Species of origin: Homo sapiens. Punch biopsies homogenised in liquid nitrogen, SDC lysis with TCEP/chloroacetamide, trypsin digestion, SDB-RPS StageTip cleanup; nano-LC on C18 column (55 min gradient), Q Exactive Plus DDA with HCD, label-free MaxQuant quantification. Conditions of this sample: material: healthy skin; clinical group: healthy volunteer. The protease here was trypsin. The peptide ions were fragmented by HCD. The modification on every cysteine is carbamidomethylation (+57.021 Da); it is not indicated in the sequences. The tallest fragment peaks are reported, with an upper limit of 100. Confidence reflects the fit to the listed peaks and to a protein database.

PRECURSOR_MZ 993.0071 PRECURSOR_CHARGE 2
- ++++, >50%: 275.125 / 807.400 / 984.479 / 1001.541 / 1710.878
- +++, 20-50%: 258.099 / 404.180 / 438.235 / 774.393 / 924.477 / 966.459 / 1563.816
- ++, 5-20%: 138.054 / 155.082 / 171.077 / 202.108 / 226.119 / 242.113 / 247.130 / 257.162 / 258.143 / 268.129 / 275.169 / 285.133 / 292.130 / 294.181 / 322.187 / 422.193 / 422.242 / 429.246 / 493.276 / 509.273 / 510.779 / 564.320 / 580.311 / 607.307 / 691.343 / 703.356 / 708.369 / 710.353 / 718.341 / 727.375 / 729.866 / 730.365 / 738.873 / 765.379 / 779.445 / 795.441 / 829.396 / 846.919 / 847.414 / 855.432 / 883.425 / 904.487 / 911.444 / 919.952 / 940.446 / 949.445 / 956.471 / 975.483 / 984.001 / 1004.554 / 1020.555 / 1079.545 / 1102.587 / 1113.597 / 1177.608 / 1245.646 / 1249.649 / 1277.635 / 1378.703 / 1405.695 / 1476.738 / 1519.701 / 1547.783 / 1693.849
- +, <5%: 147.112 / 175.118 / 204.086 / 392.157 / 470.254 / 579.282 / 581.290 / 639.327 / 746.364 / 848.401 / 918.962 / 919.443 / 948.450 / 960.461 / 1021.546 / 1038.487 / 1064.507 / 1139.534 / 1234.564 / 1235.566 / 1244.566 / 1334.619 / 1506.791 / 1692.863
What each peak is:
275.125,b2
1001.541,y9
984.479,b8
1710.878,y15
404.180,b3-H2O
924.477,y16^2
966.459,b8-H2O
1563.816,y14
438.235,y3
774.393,b14^2
509.273,y4
580.311,y5
984.001,prec-H2O^2
258.143,y2-NH3
1547.783,b14
1102.587,y10
1249.649,y11
1378.703,y12
422.193,b3
855.432,a7
718.341,b6-H2O
708.369,y6
883.425,b7
275.169,y2
738.873,b13^2
919.952,b16^2
1277.635,b11
1405.695,b12
847.414,b15-NH3^2
247.130,a2
765.379,b14-H2O^2
1476.738,b13
285.133,internal-HF
904.487,y8
257.162,y2-H2O
292.130,internal-YQ
607.307,b5
703.356,b12^2
422.242,internal-PPVQ
691.343,y6-NH3
1693.849,y15-NH3
730.365,b13-NH3^2
294.181,internal-PPV
493.276,internal-PPVQA
729.866,b13-H2O^2
911.444,b16-NH3^2
956.471,a8
846.919,b15-H2O^2
1506.791,y13
1064.507,b9-NH3
470.254,internal-HFGK
147.112,y1
1692.863,y15-H2O
639.327,b11^2
Rank 1: HHFGKEFTPPVQAAYQK (confident)
Modifications: none
Formula: C93H133N25O24
Precursor error: +2.1 ppm
Share of listed intensity explained: 70%
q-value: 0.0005
Source protein: Hemoglobin subunit beta (HBB, P68871)
Position in protein: 117-133